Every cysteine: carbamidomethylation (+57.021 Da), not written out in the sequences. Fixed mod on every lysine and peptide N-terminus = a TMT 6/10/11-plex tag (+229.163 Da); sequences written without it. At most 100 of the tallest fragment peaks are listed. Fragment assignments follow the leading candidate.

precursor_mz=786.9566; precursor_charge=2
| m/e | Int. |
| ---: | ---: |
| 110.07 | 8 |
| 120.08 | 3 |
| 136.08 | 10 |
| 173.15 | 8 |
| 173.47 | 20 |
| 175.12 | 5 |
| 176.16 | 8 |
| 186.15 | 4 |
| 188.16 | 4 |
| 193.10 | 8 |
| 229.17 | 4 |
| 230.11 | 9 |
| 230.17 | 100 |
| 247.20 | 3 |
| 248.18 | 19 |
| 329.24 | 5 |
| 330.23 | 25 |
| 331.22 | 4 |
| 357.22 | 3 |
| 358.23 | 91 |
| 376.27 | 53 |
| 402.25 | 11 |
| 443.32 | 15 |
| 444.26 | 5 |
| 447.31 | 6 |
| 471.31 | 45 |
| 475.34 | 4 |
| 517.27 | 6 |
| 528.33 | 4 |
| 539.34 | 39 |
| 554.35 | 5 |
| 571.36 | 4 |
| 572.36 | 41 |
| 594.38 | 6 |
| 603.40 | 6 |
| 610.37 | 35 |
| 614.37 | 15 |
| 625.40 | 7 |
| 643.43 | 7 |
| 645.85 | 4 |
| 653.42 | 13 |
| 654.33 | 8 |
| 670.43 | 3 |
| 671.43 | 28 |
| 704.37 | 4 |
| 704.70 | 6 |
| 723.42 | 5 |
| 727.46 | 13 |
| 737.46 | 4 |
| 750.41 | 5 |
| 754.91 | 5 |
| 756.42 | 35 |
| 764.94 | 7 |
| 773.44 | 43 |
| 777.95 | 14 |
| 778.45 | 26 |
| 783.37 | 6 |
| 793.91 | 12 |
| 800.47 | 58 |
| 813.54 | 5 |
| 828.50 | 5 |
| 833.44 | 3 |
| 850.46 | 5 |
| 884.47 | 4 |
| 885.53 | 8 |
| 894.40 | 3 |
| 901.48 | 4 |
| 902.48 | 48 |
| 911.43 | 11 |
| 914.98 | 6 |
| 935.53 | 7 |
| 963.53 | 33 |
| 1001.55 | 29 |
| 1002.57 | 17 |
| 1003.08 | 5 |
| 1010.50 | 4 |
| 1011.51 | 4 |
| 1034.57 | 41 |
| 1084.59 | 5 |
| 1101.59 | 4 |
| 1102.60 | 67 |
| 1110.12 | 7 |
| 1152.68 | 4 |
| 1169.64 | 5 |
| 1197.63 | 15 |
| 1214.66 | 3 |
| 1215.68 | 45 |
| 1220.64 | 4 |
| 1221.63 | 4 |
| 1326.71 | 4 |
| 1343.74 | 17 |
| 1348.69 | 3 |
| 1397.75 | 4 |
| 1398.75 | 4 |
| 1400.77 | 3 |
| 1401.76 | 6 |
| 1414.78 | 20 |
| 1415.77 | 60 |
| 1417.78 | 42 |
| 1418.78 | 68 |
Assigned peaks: y1 at 376.27, y2 at 539.34, y3 at 610.37, y4 at 773.44, y5 at 902.48, y6 at 1001.55, y7 at 1102.60, y8 at 1215.68, b1 at 358.23, b2 at 471.31, b3 at 572.36, b4 at 671.43, b5 at 800.47, b6 at 963.53, b7 at 1034.57, b8 at 1197.63, y5-H2O at 884.47, y7-H2O at 1084.59, b3-H2O at 554.35, b4-H2O at 653.42, a1 at 330.23, a2 at 443.32, a4 at 643.43, a8 at 1169.64, precursor-H2O^2+ at 777.95, precursor-NH3^2+ at 778.45, Y immonium at 136.08, whole tag at 230.17
Suggested sequence: QITVEYAYK (99%)
Modifications: only the fixed ones | Molecular formula: C68[13C]8H119N13[15N]2O20 | Precursor error: +1.4 ppm | Matched intensity: 59% | Backbone bonds with an ion: 8 of 8 | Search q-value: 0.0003 | Protein match: RRM domain-containing protein (CTHT_0061980, G0SE06) | Position in protein: 170-178 | Taxon: Chaetomium thermophilum | Residues the ladder does not order: none

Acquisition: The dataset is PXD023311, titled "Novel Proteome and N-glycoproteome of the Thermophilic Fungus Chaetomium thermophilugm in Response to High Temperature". Sample organism: Thermochaetoides thermophila. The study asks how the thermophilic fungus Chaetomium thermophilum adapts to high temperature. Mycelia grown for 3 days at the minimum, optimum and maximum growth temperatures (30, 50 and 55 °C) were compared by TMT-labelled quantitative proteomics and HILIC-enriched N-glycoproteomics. Cleavage enzyme: trypsin. Fragmentation was carried out by HCD, with Q Exactive Plus as the instrument.